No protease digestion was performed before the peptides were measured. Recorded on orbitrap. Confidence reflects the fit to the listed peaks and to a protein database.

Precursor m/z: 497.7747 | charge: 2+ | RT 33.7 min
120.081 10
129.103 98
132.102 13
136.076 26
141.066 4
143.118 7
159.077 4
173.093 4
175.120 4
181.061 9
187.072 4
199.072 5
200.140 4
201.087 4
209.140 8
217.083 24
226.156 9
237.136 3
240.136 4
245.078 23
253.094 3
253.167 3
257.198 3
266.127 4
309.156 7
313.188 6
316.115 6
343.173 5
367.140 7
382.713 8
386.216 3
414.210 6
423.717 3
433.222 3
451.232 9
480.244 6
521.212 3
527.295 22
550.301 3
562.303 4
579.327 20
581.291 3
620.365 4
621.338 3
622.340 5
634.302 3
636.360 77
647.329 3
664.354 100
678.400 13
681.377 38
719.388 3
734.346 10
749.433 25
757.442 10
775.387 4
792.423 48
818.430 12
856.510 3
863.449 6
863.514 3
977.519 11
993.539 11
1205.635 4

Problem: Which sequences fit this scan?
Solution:
#1 GERAIHQAL (high)

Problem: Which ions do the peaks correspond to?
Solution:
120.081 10 ?
129.103 98 ?
132.102 13 y1+
136.076 26 ?
141.066 4 ?
143.118 7 ?
159.077 4 a2+
173.093 4 ?
175.120 4 ?
181.061 9 ?
187.072 4 b2+
199.072 5 ?
200.140 4 ?
201.087 4 ?
209.140 8 ?
217.083 24 ?
226.156 9 ?
237.136 3 ?
240.136 4 ?
245.078 23 ?
253.094 3 ?
253.167 3 ?
257.198 3 ?
266.127 4 ?
309.156 7 ?
313.188 6 y3-H2O+
316.115 6 ?
343.173 5 b3+
367.140 7 ?
382.713 8 ?
386.216 3 a4+
414.210 6 b4+
423.717 3 b8-NH3++
433.222 3 ?
451.232 9 y4-NH3+
480.244 6 ?
521.212 3 ?
527.295 22 b5+
550.301 3 ?
562.303 4 ?
579.327 20 ?
581.291 3 ?
620.365 4 ?
621.338 3 ?
622.340 5 ?
634.302 3 ?
636.360 77 a6+
647.329 3 b6-NH3+
664.354 100 b6+
678.400 13 ?
681.377 38 ?
719.388 3 ?
734.346 10 ?
749.433 25 ?
757.442 10 ?
775.387 4 b7-NH3+
792.423 48 ?
818.430 12 ?
856.510 3 ?
863.449 6 b8+
863.514 3 ?
977.519 11 ?
993.539 11 ?
1205.635 4 ?